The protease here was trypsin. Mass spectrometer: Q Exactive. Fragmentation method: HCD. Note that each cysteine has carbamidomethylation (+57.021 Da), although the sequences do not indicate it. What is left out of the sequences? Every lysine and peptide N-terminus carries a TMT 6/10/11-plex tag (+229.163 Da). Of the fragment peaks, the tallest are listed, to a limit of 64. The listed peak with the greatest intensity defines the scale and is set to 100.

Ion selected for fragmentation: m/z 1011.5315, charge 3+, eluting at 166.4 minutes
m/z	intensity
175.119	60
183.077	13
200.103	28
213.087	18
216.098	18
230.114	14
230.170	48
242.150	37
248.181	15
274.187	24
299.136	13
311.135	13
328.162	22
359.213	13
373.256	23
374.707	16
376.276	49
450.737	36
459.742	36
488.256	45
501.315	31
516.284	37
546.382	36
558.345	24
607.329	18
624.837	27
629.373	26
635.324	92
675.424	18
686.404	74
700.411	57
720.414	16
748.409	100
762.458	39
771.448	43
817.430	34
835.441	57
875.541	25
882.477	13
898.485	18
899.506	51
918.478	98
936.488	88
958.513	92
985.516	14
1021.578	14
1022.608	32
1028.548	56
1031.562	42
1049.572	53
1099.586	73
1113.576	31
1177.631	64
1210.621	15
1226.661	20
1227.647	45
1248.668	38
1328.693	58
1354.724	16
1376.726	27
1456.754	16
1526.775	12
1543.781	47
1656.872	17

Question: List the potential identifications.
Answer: EEFISTLQAQLSQTQAEQAAQQVVR - 99%

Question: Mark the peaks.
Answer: y1 (175.119); int QA (200.103); int SQ (216.098); int QT (230.114); intact tag (230.170); int LQ (242.150); y2 (274.187); int QAQ (328.162); b1 (359.213); y3 (373.256); b2 (488.256); y4 (501.315); a3 (607.329); y5 (629.373); b3 (635.324); y6 (700.411); a4 (720.414); b4 (748.409); y7 (771.448); b5-H2O (817.430); b5 (835.441); y8-NH3 (882.477); y8 (899.506); b6-H2O (918.478); b6 (936.488); a7 (1021.578); y9 (1028.548); b7-H2O (1031.562); b7 (1049.572); y10 (1099.586); b8 (1177.631); y11-NH3 (1210.621); y11 (1227.647); b9 (1248.668); y12 (1328.693); b10 (1376.726); y13 (1456.754); y14 (1543.781); y15 (1656.872)

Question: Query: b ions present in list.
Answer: b1, b2, b3, b4, b5, b6, b7, b8, b9 and b10.

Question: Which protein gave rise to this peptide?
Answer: Golgin subfamily B member 1 (GOLGB1, Q14789), residues 196 to 220.

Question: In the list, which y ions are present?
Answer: y1, y2, y3, y4, y5, y6, y7, y8, y9, y10, y11, y12, y13, y14 and y15.